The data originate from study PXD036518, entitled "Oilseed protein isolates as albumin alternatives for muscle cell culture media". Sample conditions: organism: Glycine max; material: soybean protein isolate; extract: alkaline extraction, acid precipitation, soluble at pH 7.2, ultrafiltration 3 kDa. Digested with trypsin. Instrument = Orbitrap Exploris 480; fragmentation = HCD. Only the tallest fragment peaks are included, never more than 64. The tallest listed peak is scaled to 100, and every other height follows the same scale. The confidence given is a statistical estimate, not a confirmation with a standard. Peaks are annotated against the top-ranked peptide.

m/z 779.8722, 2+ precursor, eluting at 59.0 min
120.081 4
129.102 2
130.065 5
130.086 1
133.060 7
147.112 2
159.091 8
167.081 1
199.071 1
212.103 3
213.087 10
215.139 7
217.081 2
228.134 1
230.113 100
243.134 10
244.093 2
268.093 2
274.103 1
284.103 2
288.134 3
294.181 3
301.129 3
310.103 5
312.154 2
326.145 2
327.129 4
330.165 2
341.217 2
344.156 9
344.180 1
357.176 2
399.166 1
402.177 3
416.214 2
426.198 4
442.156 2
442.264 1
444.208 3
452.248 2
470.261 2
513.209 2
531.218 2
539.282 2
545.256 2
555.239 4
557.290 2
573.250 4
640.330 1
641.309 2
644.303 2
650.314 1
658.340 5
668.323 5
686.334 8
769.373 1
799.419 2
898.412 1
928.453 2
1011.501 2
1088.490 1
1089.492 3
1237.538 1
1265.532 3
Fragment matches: y1+ at 133.060, imm(W) at 159.091, ES-H2O internal at 199.071, y2-H2O+ at 212.103, y2-NH3+ at 213.087, a2+ at 215.139, ES internal at 217.081, GGL internal at 228.134, y2+ at 230.113, b2+ at 243.134, EGG internal at 244.093, SEG internal at 274.103, TW internal at 288.134, WN internal at 301.129, b3-H2O+ at 312.154, y3-H2O+ at 326.145, y3-NH3+ at 327.129, b3+ at 330.165, GGLI internal at 341.217, y3+ at 344.156, IET internal at 344.180, EGGL internal at 357.176, TWN internal at 402.177, y4-NH3+ at 513.209, ETWN internal at 531.218, a6+ at 545.256, b6-H2O+ at 555.239, b6+ at 573.250, a7+ at 658.340, b7-H2O+ at 668.323, b7+ at 686.334, b8+ at 799.419, b9+ at 928.453, b10-H2O+ at 1011.501
Matches:
1. IESEGGLIETWNPN (99%)
Mass error: -0.8 ppm
Matched intensity: 77%
Organism: Glycine max
Neutral mass: 1557.730 Da